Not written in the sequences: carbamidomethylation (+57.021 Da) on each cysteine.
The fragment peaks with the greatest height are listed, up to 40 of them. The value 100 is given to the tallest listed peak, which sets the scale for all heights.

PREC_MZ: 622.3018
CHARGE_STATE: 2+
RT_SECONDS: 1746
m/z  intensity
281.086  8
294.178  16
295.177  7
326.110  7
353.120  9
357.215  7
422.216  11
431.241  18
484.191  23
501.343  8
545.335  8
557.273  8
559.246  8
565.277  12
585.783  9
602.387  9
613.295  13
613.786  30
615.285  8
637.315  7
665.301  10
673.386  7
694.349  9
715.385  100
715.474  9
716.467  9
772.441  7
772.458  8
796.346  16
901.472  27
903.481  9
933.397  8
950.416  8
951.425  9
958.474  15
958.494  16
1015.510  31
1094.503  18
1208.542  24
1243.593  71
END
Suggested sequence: GGNGGWGNLHFK
ID confidence: very high
Modifications: none; Formula: C56H78N18O15; Share of listed intensity explained: 62%; Bond coverage: 7 of 11; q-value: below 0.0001; Observed mass: 1242.589 Da; Residues the ladder does not order: G7-L9, F11-K12
Peaks accounted for: y2 at 294.18; y3 at 431.24; y6 at 715.39; y7 at 901.47; y8 at 958.49; y9 at 1015.51; y10++ at 565.28; b10 at 950.42; b5-NH3 at 326.11; b9-NH3 at 796.35; b10-NH3 at 933.40; parent-H2O++ at 613.30; parent-NH3++ at 613.79; parent at 1243.59; internal GNLH at 422.22; b10 M+1 at 951.43

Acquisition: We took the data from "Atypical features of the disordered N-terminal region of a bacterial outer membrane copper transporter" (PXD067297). Origin (species): Caulobacter vibrioides NA1000. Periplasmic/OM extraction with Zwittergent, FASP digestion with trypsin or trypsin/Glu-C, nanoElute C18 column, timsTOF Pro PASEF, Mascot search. Conditions of this sample: strain: NA1000; medium: PYE. Peptides were produced with trypsin as the protease. Analysis was carried out on timsTOF Pro.